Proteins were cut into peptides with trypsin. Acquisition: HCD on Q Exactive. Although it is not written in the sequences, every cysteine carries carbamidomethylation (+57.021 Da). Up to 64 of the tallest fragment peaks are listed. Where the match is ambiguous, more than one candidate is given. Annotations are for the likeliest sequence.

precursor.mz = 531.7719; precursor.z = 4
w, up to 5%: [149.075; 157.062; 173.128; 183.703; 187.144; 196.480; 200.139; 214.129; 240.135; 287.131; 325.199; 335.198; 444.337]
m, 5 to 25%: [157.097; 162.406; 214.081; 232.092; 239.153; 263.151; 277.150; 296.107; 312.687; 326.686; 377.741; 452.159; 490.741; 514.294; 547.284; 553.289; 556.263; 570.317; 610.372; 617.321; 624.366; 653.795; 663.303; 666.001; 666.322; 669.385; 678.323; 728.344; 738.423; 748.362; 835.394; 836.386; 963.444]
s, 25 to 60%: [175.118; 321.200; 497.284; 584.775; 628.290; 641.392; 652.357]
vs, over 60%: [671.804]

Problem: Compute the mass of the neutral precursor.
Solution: 2123.058 Da, the result of (m/z minus 1.00728) times 4.

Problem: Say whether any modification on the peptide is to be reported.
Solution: None to report.

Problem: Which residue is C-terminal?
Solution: That is arginine (R).

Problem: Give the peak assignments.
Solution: {"175.12": "y1", "490.74": "y8++", "556.26": "y9++", "584.78": "y10++", "628.29": "y11++", "671.80": "y12++", "728.34": "y13++", "666.00": "y18+++", "570.32": "b5", "669.39": "b6", "335.20": "b6++", "617.32": "y5-NH3", "748.36": "y6-NH3", "835.39": "y7-NH3", "963.44": "y8-NH3", "325.20": "b3-NH3", "553.29": "b5-NH3", "277.15": "b5-NH3++", "652.36": "b6-NH3", "326.69": "b6-NH3++", "641.39": "a6", "214.08": "internal SSG-H2O", "214.13": "internal GR", "232.09": "internal SSG"}

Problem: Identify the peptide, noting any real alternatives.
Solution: KGRPMVISSGMQSMATMRR
Probability correct: 0.99
Competing matches: n/a

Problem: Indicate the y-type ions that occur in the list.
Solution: y1, y8, y9, y10, y11, y12, y13 and y18.